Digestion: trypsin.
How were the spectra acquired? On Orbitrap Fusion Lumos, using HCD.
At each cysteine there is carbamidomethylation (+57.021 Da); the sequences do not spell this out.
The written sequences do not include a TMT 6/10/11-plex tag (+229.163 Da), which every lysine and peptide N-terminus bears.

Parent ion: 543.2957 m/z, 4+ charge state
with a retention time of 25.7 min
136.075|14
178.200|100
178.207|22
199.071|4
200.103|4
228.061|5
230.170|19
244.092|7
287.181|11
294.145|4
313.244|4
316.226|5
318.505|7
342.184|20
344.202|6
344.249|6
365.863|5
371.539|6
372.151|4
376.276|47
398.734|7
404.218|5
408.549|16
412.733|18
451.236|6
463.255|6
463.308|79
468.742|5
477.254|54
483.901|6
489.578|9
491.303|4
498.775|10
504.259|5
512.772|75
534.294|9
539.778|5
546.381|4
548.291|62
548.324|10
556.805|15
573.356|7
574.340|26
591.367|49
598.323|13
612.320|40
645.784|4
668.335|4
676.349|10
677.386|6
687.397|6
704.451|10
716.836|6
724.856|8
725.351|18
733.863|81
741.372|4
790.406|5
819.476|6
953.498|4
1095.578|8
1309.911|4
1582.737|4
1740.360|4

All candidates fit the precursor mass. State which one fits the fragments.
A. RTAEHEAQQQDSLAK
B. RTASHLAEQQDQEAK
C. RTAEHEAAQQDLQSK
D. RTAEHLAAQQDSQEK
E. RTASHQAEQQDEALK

Answer: C, RTAEHEAAQQDLQSK.

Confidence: near certain, 99%
Peaks accounted for: {"733.863": "b11++", "463.308": "y2", "512.772": "b7++", "548.291": "b8++", "477.254": "b6++", "591.367": "y3", "376.276": "y1", "612.320": "b9++", "574.340": "y3-NH3", "342.184": "b7+++", "230.170": "tag ion", "725.351": "b11-NH3++", "412.733": "b5++", "408.549": "b9+++", "287.181": "y3-H2O++", "676.349": "b10++", "704.451": "y4", "489.578": "b11+++", "1095.578": "b8", "724.856": "b11-H2O++", "318.505": "b6+++", "573.356": "y3-H2O", "244.092": "int. QD", "819.476": "y5", "687.397": "b4", "451.236": "b10+++", "344.202": "b4++", "365.863": "b8+++", "504.259": "b7-NH3++", "539.778": "b8-NH3++", "790.406": "b12++", "468.742": "b6-NH3++", "404.218": "b5-NH3++", "372.151": "int. QQD", "953.498": "b6", "200.103": "int. AQ"}